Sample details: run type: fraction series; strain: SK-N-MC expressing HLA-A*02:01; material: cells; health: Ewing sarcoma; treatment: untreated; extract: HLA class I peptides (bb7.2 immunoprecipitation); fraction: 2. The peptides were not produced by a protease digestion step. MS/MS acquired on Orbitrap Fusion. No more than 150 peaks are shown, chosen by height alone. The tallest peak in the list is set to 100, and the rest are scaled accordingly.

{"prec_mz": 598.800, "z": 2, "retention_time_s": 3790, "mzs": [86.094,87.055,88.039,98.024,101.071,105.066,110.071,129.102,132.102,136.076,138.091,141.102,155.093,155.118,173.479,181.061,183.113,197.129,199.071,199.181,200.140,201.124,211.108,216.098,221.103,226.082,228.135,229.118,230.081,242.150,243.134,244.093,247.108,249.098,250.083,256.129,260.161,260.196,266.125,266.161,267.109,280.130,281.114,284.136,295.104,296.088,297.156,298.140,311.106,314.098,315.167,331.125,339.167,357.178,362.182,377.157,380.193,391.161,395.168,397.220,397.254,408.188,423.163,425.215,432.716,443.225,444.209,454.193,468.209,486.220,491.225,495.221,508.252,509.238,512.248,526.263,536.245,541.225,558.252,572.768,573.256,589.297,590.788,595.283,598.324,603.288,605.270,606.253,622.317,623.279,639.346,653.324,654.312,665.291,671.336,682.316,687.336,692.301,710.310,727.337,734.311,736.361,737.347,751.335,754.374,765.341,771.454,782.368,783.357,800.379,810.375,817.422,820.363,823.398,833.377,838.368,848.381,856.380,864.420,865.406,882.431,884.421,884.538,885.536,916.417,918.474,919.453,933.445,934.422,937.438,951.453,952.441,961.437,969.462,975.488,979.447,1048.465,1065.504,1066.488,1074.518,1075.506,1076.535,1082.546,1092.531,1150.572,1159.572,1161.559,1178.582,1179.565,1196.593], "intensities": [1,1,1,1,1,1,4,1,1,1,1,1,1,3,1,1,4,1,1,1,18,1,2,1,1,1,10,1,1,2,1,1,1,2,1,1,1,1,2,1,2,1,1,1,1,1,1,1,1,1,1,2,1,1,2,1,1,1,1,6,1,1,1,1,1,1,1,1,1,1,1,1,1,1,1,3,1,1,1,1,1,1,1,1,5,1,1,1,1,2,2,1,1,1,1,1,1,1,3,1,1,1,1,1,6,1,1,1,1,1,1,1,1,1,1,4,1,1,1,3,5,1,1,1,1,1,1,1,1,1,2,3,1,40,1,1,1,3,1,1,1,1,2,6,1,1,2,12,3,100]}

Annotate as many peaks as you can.
132.102: y1 | 260.161: y2 | 397.220: y3 | 526.263: y4 | 639.346: y5 | 754.374: y6 | 882.431: y7 | 969.462: y8 | 1082.546: y9 | 228.135: b2 | 315.167: b3 | 443.225: b4 | 558.252: b5 | 671.336: b6 | 800.379: b7 | 937.438: b8 | 1065.504: b9 | 242.150: y2-H2O | 243.134: y2-NH3 | 380.193: y3-NH3 | 508.252: y4-H2O | 509.238: y4-NH3 | 622.317: y5-NH3 | 736.361: y6-H2O | 737.347: y6-NH3 | 864.420: y7-H2O | 865.406: y7-NH3 | 432.716: y7-H2O^2 | 951.453: y8-H2O | 952.441: y8-NH3 | 211.108: b2-NH3 | 297.156: b3-H2O | 298.140: b3-NH3 | 425.215: b4-H2O | 541.225: b5-NH3 | 653.324: b6-H2O | 654.312: b6-NH3 | 782.368: b7-H2O | 783.357: b7-NH3 | 1048.465: b9-NH3 | 87.055: a1 | 200.140: a2 | 1196.593: precursor | 183.113: internal LS-H2O | 201.124: internal LS | 216.098: internal SQ | 229.118: internal DL | 244.093: internal QD | 249.098: internal EH-H2O | 266.125: internal HQ | 267.109: internal EH | 331.125: internal SQD | 357.178: internal QDL | 377.157: internal EHQ-H2O | 395.168: internal EHQ | 444.209: internal LSQD | 486.220: internal QDLE | 495.221: internal DLEH | 88.039: D immonium | 101.071: Q immonium | 110.071: H immonium

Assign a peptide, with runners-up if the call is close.
1) NLSQDLEHQL [0.99]